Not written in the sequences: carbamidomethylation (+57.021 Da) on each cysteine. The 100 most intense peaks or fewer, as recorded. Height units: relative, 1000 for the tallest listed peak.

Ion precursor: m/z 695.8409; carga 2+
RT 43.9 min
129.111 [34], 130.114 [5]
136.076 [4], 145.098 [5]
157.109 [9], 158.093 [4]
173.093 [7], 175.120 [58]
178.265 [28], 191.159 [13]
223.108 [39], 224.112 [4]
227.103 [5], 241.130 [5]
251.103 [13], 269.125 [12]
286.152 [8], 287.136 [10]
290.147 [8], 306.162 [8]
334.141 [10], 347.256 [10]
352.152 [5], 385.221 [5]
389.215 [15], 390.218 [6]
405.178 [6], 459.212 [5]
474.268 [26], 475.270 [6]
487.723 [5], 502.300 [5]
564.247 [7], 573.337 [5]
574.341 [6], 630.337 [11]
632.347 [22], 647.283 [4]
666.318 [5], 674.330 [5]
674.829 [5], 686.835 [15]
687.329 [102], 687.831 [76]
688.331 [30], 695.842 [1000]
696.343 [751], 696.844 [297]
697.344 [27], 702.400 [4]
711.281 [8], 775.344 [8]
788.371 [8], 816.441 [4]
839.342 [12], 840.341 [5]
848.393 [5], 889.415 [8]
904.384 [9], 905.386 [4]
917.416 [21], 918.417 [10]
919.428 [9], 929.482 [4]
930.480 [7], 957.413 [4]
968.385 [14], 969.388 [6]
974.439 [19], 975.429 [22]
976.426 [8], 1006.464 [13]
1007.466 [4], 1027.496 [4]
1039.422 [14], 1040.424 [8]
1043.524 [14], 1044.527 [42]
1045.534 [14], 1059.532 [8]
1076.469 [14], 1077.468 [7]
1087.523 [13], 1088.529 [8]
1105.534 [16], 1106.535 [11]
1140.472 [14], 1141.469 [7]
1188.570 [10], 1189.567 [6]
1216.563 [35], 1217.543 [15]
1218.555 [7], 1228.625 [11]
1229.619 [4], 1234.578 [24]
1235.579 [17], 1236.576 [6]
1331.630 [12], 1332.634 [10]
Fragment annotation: 175.120 is y1, 474.268 is y4, 848.393 is y7, 1006.464 is y9, 1105.534 is y10, 1234.578 is y11, 286.152 is b2, 385.221 is b3, 674.330 is b6, 788.371 is b7, 917.416 is b8, 459.212 is b8(2+), 974.439 is b9, 487.723 is b9(2+), 1087.523 is b10, 1216.563 is b11, 157.109 is y1-H2O, 158.093 is y1-NH3, 287.136 is y2-NH3, 1217.543 is y11-NH3, 269.125 is b2-NH3, 957.413 is b9-NH3, 1059.532 is a10, 1188.570 is a11, 686.835 is precursor-H2O(2+), 687.329 is precursor-NH3(2+), 695.842 is precursor(2+), 475.270 is y4 isotope, 687.831 is precursor-NH3(2+) isotope, 688.331 is precursor-NH3(2+) 2nd isotope, 696.343 is precursor(2+) isotope, 696.844 is precursor(2+) 2nd isotope, 697.344 is precursor(2+) 3rd isotope, 918.417 is b8 isotope, 919.428 is b8 2nd isotope, 1007.466 is y9 isotope, 1088.529 is b10 isotope, 1106.535 is y10 isotope, 1189.567 is a11 isotope, 1218.555 is y11-NH3 isotope, 1235.579 is y11 isotope, 1236.576 is y11 2nd isotope
ID: REVSAMNEGIER
How sure: very high, 99%
PTMs: none | Elemental formula: C55H95N19O21S | Precursor mass error: +0.1 ppm | Explained intensity: 82% | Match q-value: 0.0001 | Taxon: Rhizobium etli | Measured neutral mass: 1389.667 Da | Order not fixed by the main ion series: S4-A5

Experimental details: The sample was prepared from Rhizobium etli CFN 42. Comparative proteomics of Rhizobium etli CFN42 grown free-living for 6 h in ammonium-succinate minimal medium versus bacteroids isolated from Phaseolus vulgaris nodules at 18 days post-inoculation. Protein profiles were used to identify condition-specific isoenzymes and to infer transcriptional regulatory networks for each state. The peptides result from digestion with trypsin. MS/MS on LTQ, fragmentation by HCD.